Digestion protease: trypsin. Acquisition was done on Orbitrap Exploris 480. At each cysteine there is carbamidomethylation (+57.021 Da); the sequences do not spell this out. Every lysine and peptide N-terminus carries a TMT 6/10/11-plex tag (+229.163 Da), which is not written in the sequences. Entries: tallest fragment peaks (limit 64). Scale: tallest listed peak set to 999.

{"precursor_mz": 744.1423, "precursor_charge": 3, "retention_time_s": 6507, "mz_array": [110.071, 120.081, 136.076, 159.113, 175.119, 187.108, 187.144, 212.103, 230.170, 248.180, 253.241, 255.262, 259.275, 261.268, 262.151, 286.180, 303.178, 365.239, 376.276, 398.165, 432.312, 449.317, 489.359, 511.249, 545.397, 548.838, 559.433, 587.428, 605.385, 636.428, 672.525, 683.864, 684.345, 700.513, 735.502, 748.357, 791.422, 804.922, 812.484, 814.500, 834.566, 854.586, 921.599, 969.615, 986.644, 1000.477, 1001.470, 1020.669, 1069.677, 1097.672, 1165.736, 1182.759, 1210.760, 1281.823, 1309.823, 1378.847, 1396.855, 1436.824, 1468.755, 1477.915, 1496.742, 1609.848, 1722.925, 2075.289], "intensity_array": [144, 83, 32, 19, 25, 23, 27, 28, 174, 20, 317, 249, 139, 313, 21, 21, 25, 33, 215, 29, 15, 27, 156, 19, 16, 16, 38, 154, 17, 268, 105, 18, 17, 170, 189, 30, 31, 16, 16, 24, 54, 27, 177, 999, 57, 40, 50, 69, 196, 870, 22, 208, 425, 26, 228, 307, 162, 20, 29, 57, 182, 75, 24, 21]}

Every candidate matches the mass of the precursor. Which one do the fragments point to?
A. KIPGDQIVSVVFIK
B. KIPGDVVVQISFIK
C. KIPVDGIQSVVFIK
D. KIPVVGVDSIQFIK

Option: A; peptide: KIPGDQIVSVVFIK.

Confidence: high, 99%
Peak annotations:
- 376.276: y1
- 489.359: y2
- 636.428: y3
- 735.502: y4
- 834.566: y5
- 921.599: y6
- 1020.669: y7
- 587.428: b1
- 700.513: b2
- 854.586: b4
- 969.615: b5
- 1097.672: b6
- 1210.760: b7
- 1309.823: b8
- 1396.855: b9
- 1378.847: b9-H2O
- 1477.915: b10-H2O
- 559.433: a1
- 1069.677: a6
- 1182.759: a7
- 1281.823: a8
- 159.113: int VS-CO
- 187.108: int VS
- 398.165: int PGDQ
- 511.249: int PGDQI
- 120.081: imm F
- 230.170: whole tag